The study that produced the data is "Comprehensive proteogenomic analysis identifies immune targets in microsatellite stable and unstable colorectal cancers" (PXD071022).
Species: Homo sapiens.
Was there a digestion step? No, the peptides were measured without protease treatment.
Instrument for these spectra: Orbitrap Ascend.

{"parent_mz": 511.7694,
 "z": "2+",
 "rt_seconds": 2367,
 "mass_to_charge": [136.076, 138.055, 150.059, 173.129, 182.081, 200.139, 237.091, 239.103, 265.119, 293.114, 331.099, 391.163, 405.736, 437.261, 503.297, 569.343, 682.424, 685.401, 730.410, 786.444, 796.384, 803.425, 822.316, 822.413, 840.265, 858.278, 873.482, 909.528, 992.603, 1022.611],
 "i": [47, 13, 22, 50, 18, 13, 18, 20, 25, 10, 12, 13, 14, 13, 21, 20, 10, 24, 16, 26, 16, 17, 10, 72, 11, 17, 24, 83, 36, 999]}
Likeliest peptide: SIIRSQTSM
Match confidence: 0.90
Not ruled out: none in contention
Molecular formula: C41H75N13O15S | Theoretical neutral mass: 1021.5226 Da | Mass error: +1.6 ppm | Explained intensity: 14% | Bonds covered: 4 of 8 | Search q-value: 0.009 | Taxon: Homo sapiens | Precursor neutral mass: 1021.524 Da | Residues the ladder does not order: S1-I2, I3-Q6
What each peak is:
822.413	y7
173.129	a2
786.444	b7
873.482	b8
685.401	b6
150.059	y1
237.091	y2